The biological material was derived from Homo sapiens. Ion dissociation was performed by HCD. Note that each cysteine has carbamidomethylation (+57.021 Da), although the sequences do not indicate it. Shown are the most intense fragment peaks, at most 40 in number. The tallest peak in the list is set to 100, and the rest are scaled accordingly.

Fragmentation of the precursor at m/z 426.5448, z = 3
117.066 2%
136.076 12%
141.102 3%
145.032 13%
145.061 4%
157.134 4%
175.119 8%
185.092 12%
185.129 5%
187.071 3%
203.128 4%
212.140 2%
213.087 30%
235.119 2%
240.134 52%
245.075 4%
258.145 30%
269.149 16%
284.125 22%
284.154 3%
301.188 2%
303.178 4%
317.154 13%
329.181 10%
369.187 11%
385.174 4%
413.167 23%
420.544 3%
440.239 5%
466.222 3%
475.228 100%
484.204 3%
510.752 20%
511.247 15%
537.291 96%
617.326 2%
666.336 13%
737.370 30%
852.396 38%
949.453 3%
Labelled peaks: 117.066 is a2, 145.061 is b2, 157.134 is int(LA-CO), 175.119 is y1, 185.092 is int(PD-CO), 185.129 is int(LA), 187.071 is int(DA), 213.087 is int(PD), 235.119 is int(PH), 240.134 is b3-H2O, 258.145 is b3, 269.149 is y4^2, 284.125 is int(APD), 301.188 is a4, 303.178 is y2, 329.181 is b4, 369.187 is y6^2, 413.167 is int(PDAE), 420.544 is parent-H2O^3, 440.239 is y3, 466.222 is y8-H2O^2, 475.228 is y8^2, 510.752 is y9^2, 537.291 is y4, 666.336 is y5, 737.370 is y6, 852.396 is y7, 949.453 is y8
Call: GSLAPDAEPHQR (prob. 99%)
Chemical formula: C53H84N18O19; Calculated monoisotopic mass: 1276.6160 Da; Mass error: -2.7 ppm; Intensity explained: 88%; Bonds covered: 10 of 11